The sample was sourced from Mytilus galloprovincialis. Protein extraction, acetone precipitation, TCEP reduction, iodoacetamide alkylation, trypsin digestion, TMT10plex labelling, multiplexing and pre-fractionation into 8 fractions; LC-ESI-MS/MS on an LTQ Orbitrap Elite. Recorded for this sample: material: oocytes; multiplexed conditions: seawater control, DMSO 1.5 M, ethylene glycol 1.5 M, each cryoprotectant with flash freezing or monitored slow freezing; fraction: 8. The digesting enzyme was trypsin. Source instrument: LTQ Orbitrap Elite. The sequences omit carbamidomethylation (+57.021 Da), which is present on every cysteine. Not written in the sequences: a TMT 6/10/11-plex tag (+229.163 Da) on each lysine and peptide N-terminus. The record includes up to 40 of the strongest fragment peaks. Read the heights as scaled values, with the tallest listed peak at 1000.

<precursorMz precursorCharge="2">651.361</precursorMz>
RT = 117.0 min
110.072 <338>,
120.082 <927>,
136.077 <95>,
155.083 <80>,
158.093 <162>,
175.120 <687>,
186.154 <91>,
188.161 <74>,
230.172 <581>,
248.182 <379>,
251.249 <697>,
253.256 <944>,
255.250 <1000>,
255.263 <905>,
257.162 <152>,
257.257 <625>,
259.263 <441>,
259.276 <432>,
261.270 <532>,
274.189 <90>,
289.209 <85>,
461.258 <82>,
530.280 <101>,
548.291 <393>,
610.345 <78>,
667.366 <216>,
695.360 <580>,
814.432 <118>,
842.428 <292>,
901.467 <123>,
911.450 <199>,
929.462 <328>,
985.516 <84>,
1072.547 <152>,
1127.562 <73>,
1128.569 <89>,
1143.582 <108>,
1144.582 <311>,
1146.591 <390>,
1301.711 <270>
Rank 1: SGSSFFSVVR [very high, 99%]
Modifications: only the fixed ones
Chemical formula: C56[13C]4H93N14[15N]O17
Monoisotopic mass: 1300.6978 Da
Intensity explained: 41%
Backbone bonds with an ion: 8 of 9
Taxon: Mytilus galloprovincialis
Measured neutral mass: 1300.707 Da
Residues whose order the peaks leave open: G2-S3
Assignments: 120.082 (imm(F)), 158.093 (y1-NH3), 175.120 (y1), 230.172 (tag ion), 257.162 (y2-NH3), 274.189 (y2), 289.209 (a1), 461.258 (b3), 530.280 (b4-H2O), 548.291 (b4), 667.366 (a5), 695.360 (b5), 814.432 (a6), 842.428 (b6), 901.467 (a7), 911.450 (b7-H2O), 929.462 (b7), 985.516 (y9), 1301.711 (precursor)